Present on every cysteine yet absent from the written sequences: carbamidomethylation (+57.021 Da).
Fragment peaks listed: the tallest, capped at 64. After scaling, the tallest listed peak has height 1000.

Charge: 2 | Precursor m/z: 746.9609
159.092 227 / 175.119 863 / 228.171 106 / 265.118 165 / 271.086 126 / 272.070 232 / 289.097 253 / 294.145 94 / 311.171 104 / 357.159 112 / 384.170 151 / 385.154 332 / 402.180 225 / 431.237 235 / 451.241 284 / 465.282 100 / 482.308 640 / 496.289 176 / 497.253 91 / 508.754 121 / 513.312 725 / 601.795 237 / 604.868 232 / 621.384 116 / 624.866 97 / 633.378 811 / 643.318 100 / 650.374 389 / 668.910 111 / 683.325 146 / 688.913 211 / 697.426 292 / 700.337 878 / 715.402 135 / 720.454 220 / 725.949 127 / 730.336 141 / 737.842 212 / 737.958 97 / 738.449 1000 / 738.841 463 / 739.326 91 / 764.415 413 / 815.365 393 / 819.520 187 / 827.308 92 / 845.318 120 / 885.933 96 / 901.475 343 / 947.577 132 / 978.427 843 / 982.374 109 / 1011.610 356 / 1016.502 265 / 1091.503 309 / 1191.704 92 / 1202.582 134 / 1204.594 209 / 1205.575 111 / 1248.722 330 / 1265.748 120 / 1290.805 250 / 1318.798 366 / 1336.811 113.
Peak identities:
738.449 → p-NH3 2+
175.119 → y1
633.378 → y11 2+
482.308 → y4
1318.798 → b12
1011.610 → b9
1248.722 → y11-NH3
697.426 → y12 2+
1290.805 → a12
604.868 → y10 2+
720.454 → y6-NH3
688.913 → y12-NH3 2+
819.520 → y7-NH3
947.577 → y8-NH3
1265.748 → y11
621.384 → y5-NH3
228.171 → b2
465.282 → y4-NH3
624.866 → y11-NH3 2+
737.958 → p-H2O 2+
1191.704 → y10-NH3
Candidates:
1) VKGPFQVVRPPLR: probable, 90%
Elemental formula: C70H117N21O15; Calculated mass: 1491.9038 Da; Share of listed intensity explained: 39%; Bond coverage: 5 of 12; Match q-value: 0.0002; Precursor neutral mass: 1491.907 Da
Further peaks fit a co-eluting peptide: QCLIYDGPDANAR, charge 2, m/z 746.85; its peaks: b2 289.097, b3 402.180, y4 431.237, y6 643.318, y7 700.337, y8 815.365, y9 978.427, y11 1204.594

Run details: organism=Arabidopsis thaliana. Digestion protease: trypsin. Instrument: Q Exactive HF (fragmentation by HCD).